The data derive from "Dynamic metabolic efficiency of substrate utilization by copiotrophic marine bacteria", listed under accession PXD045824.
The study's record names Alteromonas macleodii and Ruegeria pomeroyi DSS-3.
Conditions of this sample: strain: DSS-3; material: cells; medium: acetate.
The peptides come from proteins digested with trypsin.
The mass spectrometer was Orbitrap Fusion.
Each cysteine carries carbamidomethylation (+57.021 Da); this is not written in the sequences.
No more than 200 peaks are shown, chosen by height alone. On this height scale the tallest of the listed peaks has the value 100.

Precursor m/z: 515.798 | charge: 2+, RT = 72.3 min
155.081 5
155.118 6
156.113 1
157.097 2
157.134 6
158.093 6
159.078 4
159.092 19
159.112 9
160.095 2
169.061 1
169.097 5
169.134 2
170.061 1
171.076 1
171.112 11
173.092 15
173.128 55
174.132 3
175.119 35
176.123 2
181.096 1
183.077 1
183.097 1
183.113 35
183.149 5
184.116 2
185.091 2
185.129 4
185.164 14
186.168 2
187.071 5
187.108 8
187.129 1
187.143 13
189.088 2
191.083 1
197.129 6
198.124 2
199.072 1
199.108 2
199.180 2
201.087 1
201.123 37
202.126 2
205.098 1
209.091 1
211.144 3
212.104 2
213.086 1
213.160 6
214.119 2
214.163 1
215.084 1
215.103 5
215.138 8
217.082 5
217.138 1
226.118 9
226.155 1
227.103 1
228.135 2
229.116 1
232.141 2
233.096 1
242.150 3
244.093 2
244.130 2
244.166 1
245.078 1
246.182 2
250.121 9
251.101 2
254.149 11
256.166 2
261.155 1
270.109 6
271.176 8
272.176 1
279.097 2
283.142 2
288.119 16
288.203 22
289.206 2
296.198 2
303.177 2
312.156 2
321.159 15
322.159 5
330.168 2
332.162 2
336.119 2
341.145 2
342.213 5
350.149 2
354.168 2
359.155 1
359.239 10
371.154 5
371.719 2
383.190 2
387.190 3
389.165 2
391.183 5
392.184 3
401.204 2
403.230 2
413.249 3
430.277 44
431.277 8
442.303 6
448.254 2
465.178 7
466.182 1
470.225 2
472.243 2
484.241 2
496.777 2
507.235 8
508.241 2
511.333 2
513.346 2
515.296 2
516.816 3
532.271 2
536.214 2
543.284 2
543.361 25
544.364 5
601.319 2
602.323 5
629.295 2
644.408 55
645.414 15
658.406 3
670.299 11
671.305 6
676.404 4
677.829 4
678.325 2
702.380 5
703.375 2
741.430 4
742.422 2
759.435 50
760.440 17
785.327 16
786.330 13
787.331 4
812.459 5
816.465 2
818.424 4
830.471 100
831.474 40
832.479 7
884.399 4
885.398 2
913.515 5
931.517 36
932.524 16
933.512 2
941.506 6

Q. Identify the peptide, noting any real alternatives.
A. VTADTIAALR - very strong

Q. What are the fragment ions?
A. 155.081 (int. TA-H2O), 157.134 (int. IA-CO), 158.093 (y1-NH3), 159.078 (int. AD-CO), 173.092 (int. TA), 173.128 (a2), 174.132 (a2 isotope), 175.119 (y1), 176.123 (y1 isotope), 183.113 (b2-H2O), 184.116 (b2-H2O isotope), 185.129 (int. IA), 187.071 (int. AD), 187.143 (int. TI-CO), 189.088 (int. DT-CO), 197.129 (int. TI-H2O), 199.072 (int. DT-H2O), 201.123 (b2), 202.126 (b2 isotope), 215.138 (int. TI), 217.082 (int. DT), 244.166 (a3), 254.149 (b3-H2O), 256.166 (int. IAA), 270.109 (int. TAD-H2O), 271.176 (y2-NH3), 288.119 (int. TAD), 288.203 (y2), 289.206 (y2 isotope), 312.156 (int. DTI-H2O), 330.168 (int. DTI), 342.213 (y3-NH3), 359.239 (y3), 387.190 (b4), 389.165 (int. TADT), 401.204 (int. ADTI), 413.249 (y4-NH3), 430.277 (y4), 431.277 (y4 isotope), 470.225 (b5-H2O), 543.361 (y5), 544.364 (y5 isotope), 601.319 (b6), 644.408 (y6), 645.414 (y6 isotope), 741.430 (y7-H2O), 759.435 (y7), 760.440 (y7 isotope), 812.459 (y8-H2O), 830.471 (y8), 831.474 (y8 isotope), 832.479 (y8 2nd isotope), 913.515 (y9-H2O), 931.517 (y9), 932.524 (y9 isotope)

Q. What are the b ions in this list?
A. b2, b4 and b6.

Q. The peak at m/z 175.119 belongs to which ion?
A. The identity of the m/z 175.119 peak is y1: the last residue (R), charge 1+.

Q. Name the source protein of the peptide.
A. Probable nicotinate-nucleotide adenylyltransferase (nadD, Q5LW93, Ruegeria pomeroyi), residues 91 to 100.

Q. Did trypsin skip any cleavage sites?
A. None present.